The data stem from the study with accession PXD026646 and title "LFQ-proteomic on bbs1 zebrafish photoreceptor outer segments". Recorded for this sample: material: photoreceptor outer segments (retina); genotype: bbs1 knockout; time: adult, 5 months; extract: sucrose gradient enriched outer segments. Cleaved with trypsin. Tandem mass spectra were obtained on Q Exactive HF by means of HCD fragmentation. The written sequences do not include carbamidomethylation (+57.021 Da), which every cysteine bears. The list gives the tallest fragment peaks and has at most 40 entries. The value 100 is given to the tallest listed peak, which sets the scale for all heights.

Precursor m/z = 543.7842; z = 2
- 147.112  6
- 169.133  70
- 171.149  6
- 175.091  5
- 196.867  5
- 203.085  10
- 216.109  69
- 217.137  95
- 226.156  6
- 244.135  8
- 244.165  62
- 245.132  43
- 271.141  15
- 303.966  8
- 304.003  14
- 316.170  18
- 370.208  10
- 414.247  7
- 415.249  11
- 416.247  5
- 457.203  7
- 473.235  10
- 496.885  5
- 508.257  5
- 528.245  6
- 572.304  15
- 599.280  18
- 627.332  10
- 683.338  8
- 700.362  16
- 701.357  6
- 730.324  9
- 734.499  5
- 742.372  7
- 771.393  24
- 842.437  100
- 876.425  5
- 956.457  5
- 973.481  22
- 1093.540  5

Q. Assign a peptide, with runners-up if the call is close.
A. IMAAQVNDPK (prob. 0.99)

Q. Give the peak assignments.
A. y1 = 147.112, internal MA-CO = 175.091, internal MA = 203.085, a2 = 217.137, y2-H2O = 226.156, y2 = 244.165, b2 = 245.132, internal AAQ = 271.141, b3 = 316.170, internal AAQV = 370.208, internal QVND = 457.203, y4 = 473.235, y5 = 572.304, y6-NH3 = 683.338, y6 = 700.362, y7 = 771.393, y8 = 842.437, y9-NH3 = 956.457, y9 = 973.481

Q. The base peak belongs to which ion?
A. Ion: y8. m/z: 842.437. Corresponds to the last 8 residues (AAQVNDPK), charge 1+.

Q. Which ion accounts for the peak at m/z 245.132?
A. The peak at m/z 245.132 is assigned to b2, which represents the first 2 residues (IM), charge 1+.

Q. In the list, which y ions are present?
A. y1, y2, y4, y5, y6, y7, y8 and y9.

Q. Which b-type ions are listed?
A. b2 and b3.